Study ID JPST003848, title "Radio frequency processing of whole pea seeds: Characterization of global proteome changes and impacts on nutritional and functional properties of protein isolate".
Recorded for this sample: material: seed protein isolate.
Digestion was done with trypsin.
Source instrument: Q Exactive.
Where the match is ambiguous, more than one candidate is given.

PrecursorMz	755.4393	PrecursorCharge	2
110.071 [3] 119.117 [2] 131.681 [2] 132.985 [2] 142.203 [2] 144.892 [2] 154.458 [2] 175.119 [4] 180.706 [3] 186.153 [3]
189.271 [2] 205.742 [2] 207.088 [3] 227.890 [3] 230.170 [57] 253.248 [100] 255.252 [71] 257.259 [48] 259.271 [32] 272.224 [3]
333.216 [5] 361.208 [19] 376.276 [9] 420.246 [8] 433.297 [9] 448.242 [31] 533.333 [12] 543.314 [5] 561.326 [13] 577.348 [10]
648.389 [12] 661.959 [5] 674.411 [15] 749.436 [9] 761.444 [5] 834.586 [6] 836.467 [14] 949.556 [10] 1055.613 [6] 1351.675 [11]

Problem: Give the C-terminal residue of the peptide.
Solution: Lysine, i.e. K.

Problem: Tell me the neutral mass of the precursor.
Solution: M = (m/z − 1.00728) × 2 = 1508.864 Da.

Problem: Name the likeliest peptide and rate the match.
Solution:
* (tmt)-MSILSTAGSGK(tmt), probability 99%

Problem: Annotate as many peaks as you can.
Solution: 230.170 [cleaved tag], 448.242 [b2], 361.208 [b1], 674.411 [b4], 836.467 [y7], 561.326 [b3], 648.389 [y5], 533.333 [a3], 949.556 [y8], 577.348 [y4], 749.436 [y6], 433.297 [y2], 376.276 [y1], 420.246 [a2], 333.216 [a1], 761.444 [b5], 543.314 [b3-H2O]

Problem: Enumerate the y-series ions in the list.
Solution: y1, y2, y4, y5, y6, y7 and y8.

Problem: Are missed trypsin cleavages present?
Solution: None present.

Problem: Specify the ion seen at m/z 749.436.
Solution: The peak at m/z 749.436 is y6: the last 6 residues (TAGSGK), charge 1+.